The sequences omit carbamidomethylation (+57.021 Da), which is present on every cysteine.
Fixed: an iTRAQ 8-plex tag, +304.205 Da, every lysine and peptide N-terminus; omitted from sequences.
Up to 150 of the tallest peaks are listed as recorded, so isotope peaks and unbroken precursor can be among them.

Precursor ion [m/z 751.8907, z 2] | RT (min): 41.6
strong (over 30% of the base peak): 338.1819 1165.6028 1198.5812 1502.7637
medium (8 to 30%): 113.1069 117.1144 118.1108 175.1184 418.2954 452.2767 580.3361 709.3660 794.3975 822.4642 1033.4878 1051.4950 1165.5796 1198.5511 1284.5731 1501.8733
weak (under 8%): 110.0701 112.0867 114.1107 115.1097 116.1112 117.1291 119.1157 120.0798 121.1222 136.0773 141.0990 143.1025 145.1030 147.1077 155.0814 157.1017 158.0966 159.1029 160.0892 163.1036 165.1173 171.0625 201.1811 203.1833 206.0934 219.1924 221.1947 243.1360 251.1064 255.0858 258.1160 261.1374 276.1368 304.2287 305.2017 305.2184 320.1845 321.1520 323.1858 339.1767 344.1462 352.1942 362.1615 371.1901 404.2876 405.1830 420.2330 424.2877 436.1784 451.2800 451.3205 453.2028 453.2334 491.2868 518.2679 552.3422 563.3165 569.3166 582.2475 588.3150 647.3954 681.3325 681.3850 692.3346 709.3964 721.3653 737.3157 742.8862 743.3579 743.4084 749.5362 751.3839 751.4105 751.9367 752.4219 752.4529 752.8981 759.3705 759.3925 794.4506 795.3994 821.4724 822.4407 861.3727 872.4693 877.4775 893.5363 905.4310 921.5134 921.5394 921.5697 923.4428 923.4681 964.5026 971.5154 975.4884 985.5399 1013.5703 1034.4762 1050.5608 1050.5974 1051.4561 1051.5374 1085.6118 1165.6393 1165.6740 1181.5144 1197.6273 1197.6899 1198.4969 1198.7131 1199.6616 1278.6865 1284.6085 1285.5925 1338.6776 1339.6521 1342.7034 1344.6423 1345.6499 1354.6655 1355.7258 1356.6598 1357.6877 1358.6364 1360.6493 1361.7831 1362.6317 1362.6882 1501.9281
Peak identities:
175.1184,y1+ +R
338.1819,y2+ +Y
453.2028,y3+ +D
582.2475,y4+ +E
681.3325,y5+ +V
794.3975,y6+ +L
923.4428,y7+ +E
1051.4950,y8+ +Q
452.2767,b1+ +F
580.3361,b2+ +Q
709.3660,b3+ +E
822.4642,b4+ +L
921.5394,b5+ +V
1050.5608,b6+ +E
1165.6028,b7+ +D
321.1520,y2-NH3+
436.1784,y3-NH3+
905.4310,y7-H2O+
1033.4878,y8-H2O+
1034.4762,y8-NH3+
563.3165,b2-NH3+
424.2877,a1+
552.3422,a2+
681.3850,a3+
893.5363,a5+
742.8862,parent-H2O++
1502.7637,parent+
344.1462,internal-VED
371.1901,internal-QEL
112.0867,immonium R-NH3
136.0773,immonium Y
113.1069,reporter
114.1107,reporter
115.1097,reporter
116.1112,reporter
117.1144,reporter
118.1108,reporter
119.1157,reporter
121.1222,reporter
795.3994,y6+ isotope
Call: FQELVEDYR
Match probability: 0.99
Alternatives: -
Modifications: only the fixed ones
Calculated mass: 1501.7720 Da
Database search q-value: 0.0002
Precursor neutral mass: 1501.767 Da
Order taken from the database: none

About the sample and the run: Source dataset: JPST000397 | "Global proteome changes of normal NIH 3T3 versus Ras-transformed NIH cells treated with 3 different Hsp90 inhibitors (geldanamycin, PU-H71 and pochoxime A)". The biological source of the sample is Mus musculus. Sample details: material: cultured fibroblast cells; time: 24 h treatment; medium: DMEM with 10% fetal bovine serum; mixed in run: normal NIH-3T3 and Ras-transformed NIH-3T3 cells treated with vehicle (DMSO), geldanamycin, PU-H71 or pochoxime A. Protease used: trypsin. The data come from TripleTOF 5600.